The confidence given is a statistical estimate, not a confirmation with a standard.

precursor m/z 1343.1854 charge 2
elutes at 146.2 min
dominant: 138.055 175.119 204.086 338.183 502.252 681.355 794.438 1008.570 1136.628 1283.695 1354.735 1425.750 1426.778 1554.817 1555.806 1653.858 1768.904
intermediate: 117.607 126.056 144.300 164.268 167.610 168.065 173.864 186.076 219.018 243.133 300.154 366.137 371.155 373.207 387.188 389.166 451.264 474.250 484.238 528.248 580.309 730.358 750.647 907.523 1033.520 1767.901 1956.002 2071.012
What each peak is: 175.119 -> y1+ +R, 338.183 -> y2+ +Y, 451.264 -> y3+ +I, 580.309 -> y4+ +E, 681.355 -> y5+ +T, 794.438 -> y6+ +L, 907.523 -> y7+ +I, 1008.570 -> y8+ +T, 1136.628 -> y9+ +Q, 1283.695 -> y10+ +F, 1354.735 -> y11+ +A, 1554.817 -> y13+ +EA, 1653.858 -> y14+ +V, 1767.901 -> y15+ +N, 1956.002 -> y17+ +ST, 2071.012 -> y18+ +D, 243.133 -> b2+ +IE, 502.252 -> b5+ +TSA, 730.358 -> b7+ +LD, 484.238 -> b5-H2O+, 300.154 -> int ALD, 373.207 -> int TSAL, 387.188 -> int SALD, 389.166 -> int ETSA, 1768.904 -> y15+ 13C
Suggested sequence: IETSALDSTNVEAAFQTILTEIYR (near certain)
Precursor mass error: +0.7 ppm | Explained intensity: 62% | Bonds covered: 18 of 23 | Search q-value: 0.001 | Precursor neutral mass: 2684.356 Da | Termini: one end was not made by the enzyme | Stretches of unproven order: I1-E2, T3-A5, S8-T9, E12-A13

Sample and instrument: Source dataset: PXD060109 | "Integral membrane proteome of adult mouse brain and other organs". The sample derives from Mus musculus. Sample conditions: genotype: wild type; material: bladder; extract: integral membrane fraction (carbonate-extracted); time: adult. Digested with trypsin.